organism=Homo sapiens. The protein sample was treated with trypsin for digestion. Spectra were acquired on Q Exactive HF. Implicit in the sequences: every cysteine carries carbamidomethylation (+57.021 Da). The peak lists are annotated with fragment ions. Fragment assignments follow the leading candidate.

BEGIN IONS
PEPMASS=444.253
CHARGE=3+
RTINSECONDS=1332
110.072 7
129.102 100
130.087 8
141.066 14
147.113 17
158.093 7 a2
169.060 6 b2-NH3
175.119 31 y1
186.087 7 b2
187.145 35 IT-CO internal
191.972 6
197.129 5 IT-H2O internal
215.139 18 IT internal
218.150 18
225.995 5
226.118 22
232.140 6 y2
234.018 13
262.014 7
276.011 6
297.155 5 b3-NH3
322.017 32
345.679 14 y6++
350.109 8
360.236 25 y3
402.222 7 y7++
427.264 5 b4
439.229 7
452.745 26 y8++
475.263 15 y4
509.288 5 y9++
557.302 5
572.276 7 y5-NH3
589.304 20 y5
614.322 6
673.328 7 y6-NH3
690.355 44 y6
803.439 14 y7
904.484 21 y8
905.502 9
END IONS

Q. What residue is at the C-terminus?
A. Residue: arginine (R).

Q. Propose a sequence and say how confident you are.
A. ANKITITNDKGR
Probability correct: 99%

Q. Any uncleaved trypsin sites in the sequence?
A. 2 missed: after K3 and K10.